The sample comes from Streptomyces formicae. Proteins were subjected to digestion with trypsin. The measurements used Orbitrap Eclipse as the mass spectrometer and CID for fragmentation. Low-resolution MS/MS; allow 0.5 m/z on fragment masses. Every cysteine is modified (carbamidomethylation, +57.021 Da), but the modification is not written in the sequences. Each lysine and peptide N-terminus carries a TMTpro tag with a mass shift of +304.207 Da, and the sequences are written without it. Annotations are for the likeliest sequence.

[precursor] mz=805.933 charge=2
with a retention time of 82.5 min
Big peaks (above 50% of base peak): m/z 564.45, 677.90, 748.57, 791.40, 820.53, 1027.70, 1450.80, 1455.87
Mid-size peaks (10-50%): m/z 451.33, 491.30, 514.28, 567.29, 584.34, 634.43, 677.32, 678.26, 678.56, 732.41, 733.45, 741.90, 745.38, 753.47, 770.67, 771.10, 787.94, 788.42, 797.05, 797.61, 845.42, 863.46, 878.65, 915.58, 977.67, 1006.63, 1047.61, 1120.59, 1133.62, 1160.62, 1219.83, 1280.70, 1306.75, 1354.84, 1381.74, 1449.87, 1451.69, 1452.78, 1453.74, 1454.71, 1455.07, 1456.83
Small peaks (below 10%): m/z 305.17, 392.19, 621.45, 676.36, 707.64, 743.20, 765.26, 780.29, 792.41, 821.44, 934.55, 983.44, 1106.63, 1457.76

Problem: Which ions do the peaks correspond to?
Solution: [(820.53, "y8"), (1006.63, "y10 +AD"), (1120.59, "y11 +N"), (491.30, "b1 +W"), (676.36, "b3 +NA"), (791.40, "b4 +D"), (1133.62, "b8"), (1280.70, "b9 +F"), (745.38, "y7-18"), (797.05, "precursor-18^2"), (792.41, "b4 iso1"), (821.44, "y8 iso1")]

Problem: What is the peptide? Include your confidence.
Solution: WNADGTLAFVGR, probability 0.99